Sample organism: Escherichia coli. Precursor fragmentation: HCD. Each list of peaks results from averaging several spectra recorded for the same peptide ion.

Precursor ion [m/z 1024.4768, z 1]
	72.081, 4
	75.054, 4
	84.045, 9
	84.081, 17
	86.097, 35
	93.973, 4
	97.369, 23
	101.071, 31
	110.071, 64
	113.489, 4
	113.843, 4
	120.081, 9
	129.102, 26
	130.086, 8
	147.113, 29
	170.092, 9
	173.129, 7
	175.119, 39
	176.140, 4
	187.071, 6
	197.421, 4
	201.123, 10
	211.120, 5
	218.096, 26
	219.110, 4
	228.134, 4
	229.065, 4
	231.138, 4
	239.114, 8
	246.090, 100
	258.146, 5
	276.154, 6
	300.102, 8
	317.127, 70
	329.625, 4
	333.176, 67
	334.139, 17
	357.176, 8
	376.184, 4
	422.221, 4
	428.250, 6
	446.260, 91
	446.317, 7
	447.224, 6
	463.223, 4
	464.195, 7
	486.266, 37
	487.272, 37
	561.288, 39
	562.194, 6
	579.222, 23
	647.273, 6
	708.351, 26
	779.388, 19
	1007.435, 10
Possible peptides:
1. NMAFDLGEK: 0.99
Intensity explained: 64%; Backbone bonds with an ion: 7 of 8; Organism: Escherichia coli; Order not shown by the fragments: N1-M2
Assignments: {"b2": 246.090, "y4": 446.260, "b3": 317.127, "y3": 333.176, "y5": 561.288, "Imm-L/I": 86.097, "y1": 147.113, "y6": 708.351, "y1-H2O": 129.102, "a2": 218.096, "b5": 579.222, "y7": 779.388, "int(AFD)": 334.139, "Imm-K-NH3": 84.081, "Imm-F": 120.081, "Imm-E-H2O": 84.045, "b4": 464.195, "int(GE)": 187.071, "y4-H2O": 428.250, "int(AFDL)": 447.224, "b5-NH3": 562.194, "y2": 276.154, "y2-H2O": 258.146, "int(FDL)": 376.184, "int(AF)": 219.110}